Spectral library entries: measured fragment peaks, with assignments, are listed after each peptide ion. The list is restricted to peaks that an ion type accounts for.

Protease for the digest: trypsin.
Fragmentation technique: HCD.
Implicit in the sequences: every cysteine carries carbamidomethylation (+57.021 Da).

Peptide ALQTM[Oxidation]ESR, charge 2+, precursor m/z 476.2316
101.072, 51 Imm-Q
157.134, 100 a2
175.119, 21 y1
185.129, 24 b2
262.151, 24 y2
375.162, 28 y6-H2O^2
391.193, 22 y3
538.229, 13 y4
575.278, 35 y5-CH4SO
639.273, 51 y5
703.339, 44 y6-CH4SO
749.328, 15 y6-H2O
750.310, 17 y6-NH3
767.332, 39 y6
Reliability: secure

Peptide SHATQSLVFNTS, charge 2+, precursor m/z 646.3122
101.071, 11 Imm-Q
110.072, 27 Imm-H
120.081, 94 Imm-F
189.087, 46 y2-H2O
207.098, 46 y2
225.098, 71 b2
296.135, 27 b3
303.129, 39 y3-H2O
304.112, 26 y3-NH3
321.142, 9 y3
354.180, 13 b7-H2O^2
397.184, 14 b4
412.714, 13 b8^2
450.196, 24 y4-H2O
451.187, 15 y4-NH3
507.232, 17 b5-H2O
525.244, 22 b5
594.266, 22 b6-H2O
612.273, 33 b6
697.362, 13 a7
707.345, 61 b7-H2O
725.357, 64 b7
796.433, 14 a8
806.417, 33 b8-H2O
824.425, 100 b8
971.497, 31 b9
Reliability: probable

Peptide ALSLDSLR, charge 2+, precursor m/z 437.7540
157.133, 77 a2
175.119, 11 y1
185.128, 23 b2
244.165, 25 a3
254.149, 11 b3-H2O
375.234, 21 y3
490.262, 26 y4
603.346, 18 y5
672.370, 4 y6-H2O
690.377, 100 y6
803.462, 4 y7
Reliability: secure

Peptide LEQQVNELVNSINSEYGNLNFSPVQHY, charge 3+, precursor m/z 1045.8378
101.071, 19 Imm-Q
136.076, 32 Imm-Y
215.139, 22 a2
243.134, 32 b2
319.139, 40 y2
343.199, 17 a3
371.193, 17 b3
499.249, 28 b4
546.264, 19 y4
598.319, 21 b5
643.323, 100 y5
711.314, 17 y12-NH3^2
730.349, 65 y6
841.410, 34 b7
877.419, 27 y7
991.455, 66 y8
1086.557, 25 y9-H2O
1104.530, 28 y9
1275.604, 33 y11
1438.684, 40 y12
Reliability: secure

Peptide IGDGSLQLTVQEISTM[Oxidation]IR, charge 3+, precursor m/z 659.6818
101.072, 30 Imm-Q
102.055, 18 Imm-E
171.113, 8 b2
175.119, 22 y1
258.146, 31 a3
288.202, 11 y2
329.184, 8 int. SLQ
412.180, 10 b5-H2O
430.195, 10 b5
435.235, 16 y3
488.248, 17 y8-H2O^2
525.273, 9 b6-H2O
536.287, 22 y4
559.321, 49 y5-CH4SO
623.319, 100 y5
653.325, 7 b7-H2O
671.339, 28 b7
672.402, 26 y6-CH4SO
736.404, 38 y6
784.416, 16 b8
801.444, 25 y7-CH4SO
865.444, 47 y7
867.457, 37 b9-H2O
885.459, 9 b9
929.501, 24 y8-CH4SO
976.482, 8 y8-NH3
993.512, 38 y8
1092.580, 8 y9
1193.618, 11 y10
Reliability: secure

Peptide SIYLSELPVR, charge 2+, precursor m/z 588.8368
102.055, 4 Imm-E
136.076, 92 Imm-Y
158.092, 3 y1-NH3
169.134, 3 int. PV-CO
173.128, 91 a2
175.120, 21 y1
183.113, 4 b2-H2O
183.149, 19 int. LP-CO
197.129, 8 int. PV
201.123, 44 b2
211.144, 13 int. LP
217.082, 5 int. SE
257.162, 6 y2-NH3
346.180, 5 b3-H2O
354.214, 11 y3-NH3
364.186, 25 b3
371.241, 20 y3
484.325, 27 y4
613.368, 16 y5
700.399, 100 y6
795.467, 3 y7-H2O
813.483, 54 y7
976.545, 76 y8
Reliability: secure